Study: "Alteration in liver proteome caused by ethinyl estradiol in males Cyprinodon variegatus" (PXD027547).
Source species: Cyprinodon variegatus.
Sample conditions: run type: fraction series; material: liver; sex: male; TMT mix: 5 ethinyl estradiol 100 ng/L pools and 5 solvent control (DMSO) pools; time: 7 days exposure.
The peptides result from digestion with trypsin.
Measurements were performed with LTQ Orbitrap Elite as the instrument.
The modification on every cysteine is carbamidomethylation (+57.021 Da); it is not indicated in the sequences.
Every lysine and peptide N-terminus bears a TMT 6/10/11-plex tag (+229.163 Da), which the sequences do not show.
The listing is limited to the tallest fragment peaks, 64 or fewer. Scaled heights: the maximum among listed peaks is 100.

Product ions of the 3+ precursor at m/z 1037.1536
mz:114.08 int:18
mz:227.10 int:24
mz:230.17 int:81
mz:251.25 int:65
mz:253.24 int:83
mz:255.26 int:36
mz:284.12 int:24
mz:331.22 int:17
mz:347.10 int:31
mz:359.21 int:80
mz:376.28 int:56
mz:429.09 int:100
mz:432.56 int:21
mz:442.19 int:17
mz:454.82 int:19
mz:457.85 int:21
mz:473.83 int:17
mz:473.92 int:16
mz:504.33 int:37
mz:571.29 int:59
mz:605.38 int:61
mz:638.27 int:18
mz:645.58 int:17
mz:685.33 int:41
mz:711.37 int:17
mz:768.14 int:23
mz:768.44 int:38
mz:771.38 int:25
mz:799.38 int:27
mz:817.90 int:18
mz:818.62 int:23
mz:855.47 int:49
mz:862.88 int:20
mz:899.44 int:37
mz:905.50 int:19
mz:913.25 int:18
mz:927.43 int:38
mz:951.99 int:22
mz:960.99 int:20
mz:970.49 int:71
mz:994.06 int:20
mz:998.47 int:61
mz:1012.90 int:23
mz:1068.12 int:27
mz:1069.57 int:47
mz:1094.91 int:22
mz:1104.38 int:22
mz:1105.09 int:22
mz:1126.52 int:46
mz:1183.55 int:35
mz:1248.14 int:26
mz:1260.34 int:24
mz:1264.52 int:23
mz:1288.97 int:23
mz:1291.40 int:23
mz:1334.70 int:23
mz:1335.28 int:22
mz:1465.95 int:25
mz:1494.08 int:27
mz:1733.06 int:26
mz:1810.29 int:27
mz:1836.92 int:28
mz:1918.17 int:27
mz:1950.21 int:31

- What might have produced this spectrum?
  EPDNNQAQGPEGEDCAVVDSYTQK 99%

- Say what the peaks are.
  230.17 [tag ion], 359.21 [b1], 970.49 [y6], 998.47 [b7], 605.38 [y3], 571.29 [b3], 376.28 [y1], 855.47 [y5], 1069.57 [y7], 1126.52 [b8], 685.33 [b4], 768.44 [y4], 927.43 [b6], 899.44 [a6], 504.33 [y2], 1183.55 [b9], 347.10 [int. DCA], 799.38 [b5], 771.38 [a5], 284.12 [int. GPE], 331.22 [a1]